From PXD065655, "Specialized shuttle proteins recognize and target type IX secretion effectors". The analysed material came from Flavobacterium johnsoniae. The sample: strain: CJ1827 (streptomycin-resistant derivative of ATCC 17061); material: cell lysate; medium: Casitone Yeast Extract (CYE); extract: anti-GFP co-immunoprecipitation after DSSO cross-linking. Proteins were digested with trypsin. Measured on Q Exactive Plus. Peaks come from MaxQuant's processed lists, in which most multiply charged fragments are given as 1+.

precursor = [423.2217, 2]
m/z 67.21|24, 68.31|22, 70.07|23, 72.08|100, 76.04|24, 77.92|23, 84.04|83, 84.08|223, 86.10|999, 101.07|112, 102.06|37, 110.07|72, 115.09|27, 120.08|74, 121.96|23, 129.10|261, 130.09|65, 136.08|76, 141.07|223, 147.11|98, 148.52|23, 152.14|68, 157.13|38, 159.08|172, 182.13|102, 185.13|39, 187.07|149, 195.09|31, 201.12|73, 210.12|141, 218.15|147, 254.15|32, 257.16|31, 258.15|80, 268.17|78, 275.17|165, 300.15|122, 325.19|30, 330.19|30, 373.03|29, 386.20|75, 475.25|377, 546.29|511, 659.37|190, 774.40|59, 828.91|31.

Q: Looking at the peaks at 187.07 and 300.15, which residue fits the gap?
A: The observed gap, 113.08, agrees with the residue mass of leucine or isoleucine (L/I), 113.08.

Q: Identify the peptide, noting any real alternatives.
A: ADLAAEQK, 99%

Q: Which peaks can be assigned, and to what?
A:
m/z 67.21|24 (none), 68.31|22 (none), 70.07|23 (none), 72.08|100 (none), 76.04|24 (none), 77.92|23 (none), 84.04|83 (immonium E-H2O), 84.08|223 (immonium K-NH3), 86.10|999 (immonium L/I), 101.07|112 (immonium Q), 102.06|37 (immonium E), 110.07|72 (none), 115.09|27 (none), 120.08|74 (none), 121.96|23 (none), 129.10|261 (y1-H2O), 130.09|65 (y1-NH3), 136.08|76 (none), 141.07|223 (none), 147.11|98 (y1), 148.52|23 (none), 152.14|68 (none), 157.13|38 (LA-CO internal), 159.08|172 (a2), 182.13|102 (none), 185.13|39 (LA internal), 187.07|149 (b2), 195.09|31 (none), 201.12|73 (none), 210.12|141 (none), 218.15|147 (none), 254.15|32 (none), 257.16|31 (y2-H2O), 258.15|80 (y2-NH3), 268.17|78 (none), 275.17|165 (y2), 300.15|122 (b3), 325.19|30 (none), 330.19|30 (y6++), 373.03|29 (none), 386.20|75 (y3-H2O), 475.25|377 (y4), 546.29|511 (y5), 659.37|190 (y6), 774.40|59 (y7), 828.91|31 (none).

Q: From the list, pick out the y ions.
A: y1, y2, y4, y5, y6 and y7.